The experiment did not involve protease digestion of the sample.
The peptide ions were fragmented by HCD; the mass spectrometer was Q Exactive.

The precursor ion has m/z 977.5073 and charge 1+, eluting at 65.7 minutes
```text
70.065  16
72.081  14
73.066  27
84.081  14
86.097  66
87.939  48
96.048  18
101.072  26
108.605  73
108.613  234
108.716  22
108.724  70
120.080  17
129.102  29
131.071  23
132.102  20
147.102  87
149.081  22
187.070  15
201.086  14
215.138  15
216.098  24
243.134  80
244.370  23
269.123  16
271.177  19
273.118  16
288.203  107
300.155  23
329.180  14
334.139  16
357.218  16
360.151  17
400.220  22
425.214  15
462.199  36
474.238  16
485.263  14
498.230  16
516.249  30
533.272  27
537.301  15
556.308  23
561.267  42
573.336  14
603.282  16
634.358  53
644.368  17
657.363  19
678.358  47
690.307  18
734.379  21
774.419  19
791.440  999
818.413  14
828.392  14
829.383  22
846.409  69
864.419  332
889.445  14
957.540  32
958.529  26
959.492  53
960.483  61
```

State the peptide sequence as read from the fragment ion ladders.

The precursor ion (m/z 977.5073, charge 1+) has a neutral mass of 976.500 Da.

y ions in order from the C-terminus, measured from water plus a proton (19.018):
y1 132.102: +113.084 = L/I
y2 288.203: +156.101 = R
y(n) 573.336: +285.133 = a gap that fits E + R, or V + W (order open)
y(n) 644.368: +71.032 = A
y(n) 791.440: +147.072 = F
MH+ exceeds the last y ion by 186.07, corresponding to a gap that fits W, or A + D, or E + G (order open)

b fragments, read from the N-terminus, starting with one proton (1.007):
b(n) 187.070: +186.063 = a gap that fits W, or A + D, or E + G (order open)
b(n) 334.139: +147.069 = F
b(n) 462.199: +128.060 = a gap that fits Q, or A + G (order open)
b(n) 561.267: +99.068 = V
b(n) 690.307: +129.040 = E
b(n) 846.409: +156.102 = R
Spacing between the final b ion and MH+ minus water: 113.09 = L/I

Between the cleavages of b 462.199 and y 573.336, by the precursor mass: 57.02 = G

These steps get as far as [gap 186.063]FAGVERL, leaving the gaps open. L stands for leucine or isoleucine, which have the same mass.

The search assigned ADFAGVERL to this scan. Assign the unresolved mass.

186.063 Da is AD, whose residues add up to 186.064.
Total: 976.498 Da calculated, 976.500 Da from the precursor.

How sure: near certain
Peak annotations:
72.081 → imm(V)
86.097 → imm(L/I)
120.080 → imm(F)
132.102 → y1
187.070 → b2
288.203 → y2
334.139 → b3
462.199 → b5
533.272 → a6
556.308 → y5-NH3
561.267 → b6
573.336 → y5
644.368 → y6
690.307 → b7
774.419 → y7-NH3
791.440 → y7
818.413 → a8
828.392 → b8-H2O
829.383 → b8-NH3
846.409 → b8
889.445 → y8-NH3
959.492 → precursor-H2O
960.483 → precursor-NH3